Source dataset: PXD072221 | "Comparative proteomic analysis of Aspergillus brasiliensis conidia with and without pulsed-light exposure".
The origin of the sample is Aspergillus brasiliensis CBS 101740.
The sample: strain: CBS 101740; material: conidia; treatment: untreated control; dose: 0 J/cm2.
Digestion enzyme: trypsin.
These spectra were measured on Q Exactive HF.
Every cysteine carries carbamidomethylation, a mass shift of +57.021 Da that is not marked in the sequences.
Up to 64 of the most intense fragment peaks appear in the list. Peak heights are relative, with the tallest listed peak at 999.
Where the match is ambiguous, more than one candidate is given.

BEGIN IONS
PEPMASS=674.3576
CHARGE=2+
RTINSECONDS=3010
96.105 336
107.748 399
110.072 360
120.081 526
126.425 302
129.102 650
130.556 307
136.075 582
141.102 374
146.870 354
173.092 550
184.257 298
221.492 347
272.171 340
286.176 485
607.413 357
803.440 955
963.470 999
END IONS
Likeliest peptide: TALVCPPTIYGR, probability 90%
Modifications: only the fixed ones; Molecular formula: C60H98N16O17S; Error: -0.7 ppm; Explained intensity: 42%; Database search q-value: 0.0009; Source protein: NAD(P)-binding domain-containing protein (ASPBRDRAFT_57427, A0A1L9UB68); Species: Aspergillus brasiliensis; Order taken from the database: T1-A2, P6-R12
Peak identities: 136.075: immonium Y; 173.092: b_2; 286.176: b_3; 803.440: y_7; 963.470: y_8